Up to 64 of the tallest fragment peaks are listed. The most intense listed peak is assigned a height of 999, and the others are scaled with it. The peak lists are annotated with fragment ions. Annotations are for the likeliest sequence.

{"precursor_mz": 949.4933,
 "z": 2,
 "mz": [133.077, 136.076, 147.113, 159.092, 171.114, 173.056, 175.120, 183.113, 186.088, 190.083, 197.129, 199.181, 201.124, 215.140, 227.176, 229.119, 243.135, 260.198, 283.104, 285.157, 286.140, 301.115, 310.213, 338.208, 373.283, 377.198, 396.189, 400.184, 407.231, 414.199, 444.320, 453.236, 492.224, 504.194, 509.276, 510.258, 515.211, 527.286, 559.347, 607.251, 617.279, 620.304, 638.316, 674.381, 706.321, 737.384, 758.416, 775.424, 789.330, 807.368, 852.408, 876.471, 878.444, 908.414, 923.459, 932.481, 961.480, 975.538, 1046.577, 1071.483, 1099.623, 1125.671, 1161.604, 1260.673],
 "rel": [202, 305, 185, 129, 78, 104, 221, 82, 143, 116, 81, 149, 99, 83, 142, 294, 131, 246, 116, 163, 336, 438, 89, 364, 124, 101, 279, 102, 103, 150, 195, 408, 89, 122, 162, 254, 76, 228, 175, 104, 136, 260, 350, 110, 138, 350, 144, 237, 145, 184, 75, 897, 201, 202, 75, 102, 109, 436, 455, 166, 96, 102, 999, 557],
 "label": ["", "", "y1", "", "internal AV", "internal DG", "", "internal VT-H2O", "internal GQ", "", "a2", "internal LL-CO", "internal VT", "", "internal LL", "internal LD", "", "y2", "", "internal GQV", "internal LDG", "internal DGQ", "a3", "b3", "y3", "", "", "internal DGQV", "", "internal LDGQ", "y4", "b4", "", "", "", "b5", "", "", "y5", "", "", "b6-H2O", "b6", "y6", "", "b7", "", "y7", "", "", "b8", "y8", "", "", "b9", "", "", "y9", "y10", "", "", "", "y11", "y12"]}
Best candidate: (pyro)-QLLDGQVDAVTTDDAILK
Estimated confidence: 99%
Competing matches: n/a
Modified residues: cyclisation to pyroglutamate on the N-terminus
Molecular formula: C82H136N20O31
Calculated mass: 1896.9680 Da
Matched intensity: 68%
Bond coverage: 15 of 17
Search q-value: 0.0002
Taxon: Streptomyces rimosus
Observed mass: 1896.972 Da
Stretches of unproven order: Q1-L3

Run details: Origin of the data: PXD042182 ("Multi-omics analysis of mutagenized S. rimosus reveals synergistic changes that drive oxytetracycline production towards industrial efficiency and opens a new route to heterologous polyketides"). The specimen is from Streptomyces rimosus subsp. rimosus. Recorded for this sample: material: cells. Cleavage enzyme: trypsin. Source instrument: Q Exactive HF. Where isotope peaks gave a fragment's charge, it was converted to its singly charged m/z.